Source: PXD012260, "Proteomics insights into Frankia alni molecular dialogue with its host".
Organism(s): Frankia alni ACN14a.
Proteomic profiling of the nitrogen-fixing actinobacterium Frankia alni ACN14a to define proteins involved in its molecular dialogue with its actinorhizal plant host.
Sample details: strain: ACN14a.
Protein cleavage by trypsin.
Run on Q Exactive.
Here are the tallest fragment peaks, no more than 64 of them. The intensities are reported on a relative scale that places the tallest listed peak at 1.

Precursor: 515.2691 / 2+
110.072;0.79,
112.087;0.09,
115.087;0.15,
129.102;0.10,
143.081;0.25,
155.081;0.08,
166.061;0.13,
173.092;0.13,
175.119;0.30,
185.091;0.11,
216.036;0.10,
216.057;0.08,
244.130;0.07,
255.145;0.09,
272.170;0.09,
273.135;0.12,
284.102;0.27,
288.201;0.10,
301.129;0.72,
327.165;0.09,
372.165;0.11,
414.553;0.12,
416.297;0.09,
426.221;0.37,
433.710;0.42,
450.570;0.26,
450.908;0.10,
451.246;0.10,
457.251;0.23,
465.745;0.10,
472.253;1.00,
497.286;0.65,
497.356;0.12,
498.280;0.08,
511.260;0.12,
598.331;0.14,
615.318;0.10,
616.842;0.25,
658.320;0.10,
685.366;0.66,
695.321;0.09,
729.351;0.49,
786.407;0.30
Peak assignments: 175.12: y_1+; 272.17: y_2+; 497.29: y_4+; 598.33: y_5+; 685.37: y_6+; 786.41: y_7+; 143.08: b_2+; 244.13: b_3+; 255.15: y_2-NH3+; 327.17: b_4-H2O+; 115.09: a_2+; 112.09: imm(R-NH3)
Assignment: AATTSTPQPR
Confidence: 99%
Lower-ranked matches: -
Precursor mass error: -1.4 ppm | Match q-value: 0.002 | Species: Frankia alni | Neutral mass: 1028.524 Da | Cleavage: one end was not made by the enzyme | Order not fixed by the main ion series: P7-Q8